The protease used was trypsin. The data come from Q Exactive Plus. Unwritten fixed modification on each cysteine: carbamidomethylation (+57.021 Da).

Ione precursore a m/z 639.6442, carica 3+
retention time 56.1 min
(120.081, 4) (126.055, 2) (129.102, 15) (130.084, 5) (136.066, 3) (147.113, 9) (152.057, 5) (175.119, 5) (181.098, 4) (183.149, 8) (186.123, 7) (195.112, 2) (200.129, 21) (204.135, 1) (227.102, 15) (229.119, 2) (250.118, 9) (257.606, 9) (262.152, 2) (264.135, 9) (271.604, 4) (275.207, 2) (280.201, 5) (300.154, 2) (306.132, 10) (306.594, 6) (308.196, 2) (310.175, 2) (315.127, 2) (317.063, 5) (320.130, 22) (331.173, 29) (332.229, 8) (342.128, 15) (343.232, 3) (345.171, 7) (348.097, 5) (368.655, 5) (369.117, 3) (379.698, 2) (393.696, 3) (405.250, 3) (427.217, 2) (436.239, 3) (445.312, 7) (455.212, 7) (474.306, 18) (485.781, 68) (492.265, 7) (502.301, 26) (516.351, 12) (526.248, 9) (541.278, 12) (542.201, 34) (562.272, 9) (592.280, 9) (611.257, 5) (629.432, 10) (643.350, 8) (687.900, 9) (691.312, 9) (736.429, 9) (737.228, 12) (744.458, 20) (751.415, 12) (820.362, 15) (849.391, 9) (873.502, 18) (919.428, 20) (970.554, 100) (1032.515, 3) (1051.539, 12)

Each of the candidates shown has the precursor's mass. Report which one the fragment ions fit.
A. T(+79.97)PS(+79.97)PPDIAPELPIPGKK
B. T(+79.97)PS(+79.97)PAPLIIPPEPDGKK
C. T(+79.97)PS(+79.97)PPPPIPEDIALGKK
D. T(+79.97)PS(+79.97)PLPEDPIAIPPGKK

(C)

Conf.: very high
Labelled peaks:
y1 147.113
y2 275.207
y3 332.229
y4 445.312
y5 516.351
y6 629.432
y7 744.458
y8 873.502
y9 970.554
y9^2 485.781
y13^2 687.900
y14^2 736.429
b6 737.228
y1-H2O 129.102
y1-NH3 130.084
b2-H3PO4 181.098
b3-H3PO4 348.097
b5-H3PO4 542.201
b8-H3PO4 849.391
internal GK 186.123
internal PP 195.112
internal PE 227.102
internal DI 229.119
internal DIA 300.154
internal PPI 308.196
internal PED 342.128
internal PPPI 405.250
internal IPED 455.212
internal PPPPI 502.301
internal PEDIA 526.248